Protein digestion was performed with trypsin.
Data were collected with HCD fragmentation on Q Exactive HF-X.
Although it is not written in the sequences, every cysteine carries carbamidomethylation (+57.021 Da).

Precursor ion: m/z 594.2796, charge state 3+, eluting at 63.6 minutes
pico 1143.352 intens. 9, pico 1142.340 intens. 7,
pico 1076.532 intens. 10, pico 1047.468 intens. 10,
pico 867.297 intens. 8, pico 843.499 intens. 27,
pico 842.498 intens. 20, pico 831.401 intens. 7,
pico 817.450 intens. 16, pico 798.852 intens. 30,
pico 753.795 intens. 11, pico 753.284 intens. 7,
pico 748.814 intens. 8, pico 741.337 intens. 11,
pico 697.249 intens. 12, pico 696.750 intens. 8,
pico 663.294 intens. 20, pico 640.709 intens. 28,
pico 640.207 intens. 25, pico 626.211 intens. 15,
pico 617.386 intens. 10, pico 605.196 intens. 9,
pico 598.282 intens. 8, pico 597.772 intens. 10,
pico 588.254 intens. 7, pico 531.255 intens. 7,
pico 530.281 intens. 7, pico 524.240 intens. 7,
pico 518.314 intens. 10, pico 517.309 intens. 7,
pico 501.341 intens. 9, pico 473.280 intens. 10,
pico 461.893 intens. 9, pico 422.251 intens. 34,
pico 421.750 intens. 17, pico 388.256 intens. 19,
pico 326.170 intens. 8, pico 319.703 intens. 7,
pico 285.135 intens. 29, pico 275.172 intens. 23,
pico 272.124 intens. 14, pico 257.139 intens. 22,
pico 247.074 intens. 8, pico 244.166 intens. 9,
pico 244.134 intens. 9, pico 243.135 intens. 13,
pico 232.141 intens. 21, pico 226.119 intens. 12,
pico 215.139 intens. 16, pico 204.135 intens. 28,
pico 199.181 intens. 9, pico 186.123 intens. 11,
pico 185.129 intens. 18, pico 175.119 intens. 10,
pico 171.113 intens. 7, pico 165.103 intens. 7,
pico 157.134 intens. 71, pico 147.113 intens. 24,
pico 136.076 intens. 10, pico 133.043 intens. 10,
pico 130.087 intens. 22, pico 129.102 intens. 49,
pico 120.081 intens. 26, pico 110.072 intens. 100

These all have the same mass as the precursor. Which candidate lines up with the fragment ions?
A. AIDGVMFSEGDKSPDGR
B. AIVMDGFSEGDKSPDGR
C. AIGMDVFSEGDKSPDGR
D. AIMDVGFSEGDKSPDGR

Choice A (AIDGVMFSEGDKSPDGR). Matched b and y ions per candidate: 11 for A, 9 for B, 9 for C and 9 for D.

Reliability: 99%
Ions assigned: 120.081 F immonium | 157.134 a2 | 175.119 y1 | 185.129 b2 | 232.141 y2 | 272.124 internal DGV | 524.240 y10^2 | 531.255 y5 | 597.772 y11^2 | 663.294 y12^2 | 741.337 y14^2 | 798.852 y15^2 | 831.401 y8 | 1047.468 y10
Likely co-fragmented peptide: HFCCFDCDHILAGK, charge 3, m/z 593.92; its peaks: 147.113 y1 | 204.135 y2 | 275.172 y3 | 285.135 b2 | 388.256 y4 | 501.341 y5 | 605.196 b4 | 867.297 b6